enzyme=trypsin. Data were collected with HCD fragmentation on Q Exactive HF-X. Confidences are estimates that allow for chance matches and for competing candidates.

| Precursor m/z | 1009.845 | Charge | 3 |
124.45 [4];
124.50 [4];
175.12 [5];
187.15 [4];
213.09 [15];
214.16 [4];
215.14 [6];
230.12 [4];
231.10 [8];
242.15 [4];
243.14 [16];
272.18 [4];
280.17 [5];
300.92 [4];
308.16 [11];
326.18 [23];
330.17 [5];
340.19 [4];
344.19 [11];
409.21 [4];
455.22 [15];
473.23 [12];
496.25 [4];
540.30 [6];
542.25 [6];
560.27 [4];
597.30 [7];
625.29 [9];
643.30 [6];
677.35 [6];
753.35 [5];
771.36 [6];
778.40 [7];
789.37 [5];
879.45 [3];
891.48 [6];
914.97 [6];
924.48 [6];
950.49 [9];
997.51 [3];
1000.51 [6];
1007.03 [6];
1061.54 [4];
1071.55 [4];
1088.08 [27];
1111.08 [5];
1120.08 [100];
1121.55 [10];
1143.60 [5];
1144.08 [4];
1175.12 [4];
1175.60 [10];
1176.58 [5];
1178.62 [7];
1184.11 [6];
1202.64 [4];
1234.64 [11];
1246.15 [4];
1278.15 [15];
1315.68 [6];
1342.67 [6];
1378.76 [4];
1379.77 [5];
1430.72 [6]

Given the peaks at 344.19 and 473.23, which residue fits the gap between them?
The step is 129.04; glutamate (E) has residue mass 129.04 and matches it.

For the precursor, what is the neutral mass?
In daltons, 3026.513, from (m/z − 1.00728) × 3.

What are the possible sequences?
ETLESTQPELAADVIDHGMVLTGGGAM[Oxidation]LR
ID confidence: firm, 99%

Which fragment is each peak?
- y1, 175.12
- internal TL-CO, 187.15
- b2-H2O, 213.09
- internal TL, 215.14
- internal TQ, 230.12
- b2, 231.10
- internal LE, 243.14
- b3-H2O, 326.18
- internal LES, 330.17
- internal PEL, 340.19
- b3, 344.19
- b4-H2O, 455.22
- b4, 473.23
- b5-H2O, 542.25
- b5, 560.27
- internal PELAAD, 597.30
- b6-H2O, 643.30
- y7, 677.35
- b7-H2O, 771.36
- y8, 778.40
- b7, 789.37
- y17(2+), 879.45
- y9, 891.48
- y18(2+), 914.97
- y19(2+), 950.49
- y20(2+), 1007.03
- y21(2+), 1071.55
- y22-CH4SO(2+), 1088.08
- y22-H2O(2+), 1111.08
- y22(2+), 1120.08
- y23-NH3(2+), 1175.60
- y12, 1178.62
- y23(2+), 1184.11
- y24-CH4SO(2+), 1202.64
- y24(2+), 1234.64
- y25-CH4SO(2+), 1246.15
- y25(2+), 1278.15
- y13, 1315.68
- y26(2+), 1342.67
- y14, 1430.72

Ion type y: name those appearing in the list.
y1, y7, y8, y9, y12, y13, y14, y17, y18, y19, y20, y21, y22, y23, y24, y25 and y26.

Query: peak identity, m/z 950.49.
It is y19(2+) at m/z 950.49: the last 19 residues (AADVIDHGMVLTGGGAMLR), charge 2+.

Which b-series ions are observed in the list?
b2, b3, b4, b5 and b7.

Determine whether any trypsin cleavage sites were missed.
No missed sites.